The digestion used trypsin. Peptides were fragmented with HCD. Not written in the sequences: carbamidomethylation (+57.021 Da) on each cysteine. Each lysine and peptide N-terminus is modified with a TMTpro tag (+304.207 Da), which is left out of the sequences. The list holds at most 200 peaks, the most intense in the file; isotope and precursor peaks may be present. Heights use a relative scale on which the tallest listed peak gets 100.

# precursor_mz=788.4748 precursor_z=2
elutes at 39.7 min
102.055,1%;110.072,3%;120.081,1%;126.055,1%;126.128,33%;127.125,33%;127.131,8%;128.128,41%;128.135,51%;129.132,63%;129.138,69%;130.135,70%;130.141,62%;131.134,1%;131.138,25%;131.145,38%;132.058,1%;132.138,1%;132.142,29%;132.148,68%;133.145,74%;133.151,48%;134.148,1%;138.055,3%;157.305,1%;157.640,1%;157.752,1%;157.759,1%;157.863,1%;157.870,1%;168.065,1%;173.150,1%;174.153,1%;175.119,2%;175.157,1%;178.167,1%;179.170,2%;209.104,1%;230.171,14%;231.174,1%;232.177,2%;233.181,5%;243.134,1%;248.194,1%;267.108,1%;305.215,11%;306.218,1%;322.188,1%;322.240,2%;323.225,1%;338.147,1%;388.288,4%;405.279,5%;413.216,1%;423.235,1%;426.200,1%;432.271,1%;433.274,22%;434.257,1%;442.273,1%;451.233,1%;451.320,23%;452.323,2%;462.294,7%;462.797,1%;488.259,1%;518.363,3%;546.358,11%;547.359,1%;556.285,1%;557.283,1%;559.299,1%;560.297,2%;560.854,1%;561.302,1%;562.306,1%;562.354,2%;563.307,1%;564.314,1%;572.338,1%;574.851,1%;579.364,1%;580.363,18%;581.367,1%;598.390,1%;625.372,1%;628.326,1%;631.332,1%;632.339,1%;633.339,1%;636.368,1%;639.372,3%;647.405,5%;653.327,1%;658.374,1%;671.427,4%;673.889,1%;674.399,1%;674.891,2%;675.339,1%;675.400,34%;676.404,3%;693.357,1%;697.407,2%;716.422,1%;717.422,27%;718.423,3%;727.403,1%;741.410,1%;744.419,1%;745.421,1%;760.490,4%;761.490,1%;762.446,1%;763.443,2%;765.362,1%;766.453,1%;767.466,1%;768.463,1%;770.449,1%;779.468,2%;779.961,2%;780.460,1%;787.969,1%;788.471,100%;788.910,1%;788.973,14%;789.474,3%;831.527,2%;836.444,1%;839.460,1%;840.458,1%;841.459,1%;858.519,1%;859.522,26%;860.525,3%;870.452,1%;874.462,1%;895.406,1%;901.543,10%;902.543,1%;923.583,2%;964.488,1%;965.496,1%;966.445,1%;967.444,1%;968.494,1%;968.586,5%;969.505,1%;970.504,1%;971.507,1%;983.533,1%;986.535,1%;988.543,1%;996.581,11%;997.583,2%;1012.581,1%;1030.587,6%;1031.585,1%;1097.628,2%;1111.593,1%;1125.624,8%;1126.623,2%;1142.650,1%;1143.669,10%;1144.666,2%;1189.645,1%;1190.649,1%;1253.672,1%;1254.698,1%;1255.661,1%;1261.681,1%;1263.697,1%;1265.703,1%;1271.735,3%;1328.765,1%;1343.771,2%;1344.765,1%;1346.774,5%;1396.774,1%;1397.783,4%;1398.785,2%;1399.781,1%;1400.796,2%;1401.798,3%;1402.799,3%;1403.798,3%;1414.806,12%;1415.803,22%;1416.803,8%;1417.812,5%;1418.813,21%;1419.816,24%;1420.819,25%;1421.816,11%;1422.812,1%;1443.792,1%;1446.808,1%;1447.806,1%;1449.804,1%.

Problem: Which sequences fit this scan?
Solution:
1. QLEIAHEK | 0.99

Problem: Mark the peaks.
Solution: 451.320 [y1+]; 580.363 [y2+]; 717.422 [y3+]; 901.543 [y5+]; 1030.587 [y6+]; 1143.669 [y7+]; 572.338 [y7++]; 433.274 [b1+]; 546.358 [b2+]; 675.400 [b3+]; 859.522 [b5+]; 996.581 [b6+]; 1125.624 [b7+]; 562.354 [y2-H2O+]; 770.449 [y4-H2O+]; 442.273 [y5-H2O++]; 1012.581 [y6-H2O+]; 658.374 [b3-NH3+]; 405.279 [a1+]; 518.363 [a2+]; 647.405 [a3+]; 831.527 [a5+]; 968.586 [a6+]; 1097.628 [a7+]; 779.468 [precursor-H2O++]; 779.961 [precursor-NH3++]; 788.471 [precursor++]; 209.104 [internal AH]; 243.134 [internal LE]; 267.108 [internal HE]; 322.188 [internal IAH]; 338.147 [internal AHE]; 451.233 [internal EIAH]; 102.055 [imm E]; 110.072 [imm H]; 305.215 [intact tag]; 126.128 [reporter ion]; 127.125 [reporter ion]; 127.131 [reporter ion]; 128.128 [reporter ion]; 128.135 [reporter ion]; 129.132 [reporter ion]; 129.138 [reporter ion]; 130.135 [reporter ion]; 130.141 [reporter ion]; 131.134 [reporter ion]; 131.138 [reporter ion]; 131.145 [reporter ion]; 132.138 [reporter ion]; 132.142 [reporter ion]; 132.148 [reporter ion]; 133.145 [reporter ion]; 133.151 [reporter ion]; 134.148 [reporter ion]; 306.218 [intact tag isotope]; 452.323 [y1+ isotope]; 547.359 [b2+ isotope]; 581.367 [y2+ isotope]; 676.404 [b3+ isotope]; 718.423 [y3+ isotope]; 780.460 [precursor-NH3++ isotope]; 788.973 [precursor++ isotope]; 789.474 [precursor++ 2nd isotope]; 860.525 [b5+ isotope]; 902.543 [y5+ isotope]; 997.583 [b6+ isotope]; 1031.585 [y6+ isotope]; 1126.623 [b7+ isotope]; 1144.666 [y7+ isotope]

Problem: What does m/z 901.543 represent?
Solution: The peak at m/z 901.543 belongs to y5+, i.e. the last 5 residues (IAHEK), charge 1+.

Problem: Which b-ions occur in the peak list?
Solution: b1, b2, b3, b5, b6 and b7.

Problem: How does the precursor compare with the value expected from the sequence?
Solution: Error +4.6 ppm vs. calculated m/z 788.4711.

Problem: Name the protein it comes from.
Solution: Alpha-2-macroglobulin receptor-associated protein (LRPAP1, P30533, Homo sapiens), residues 297 to 304.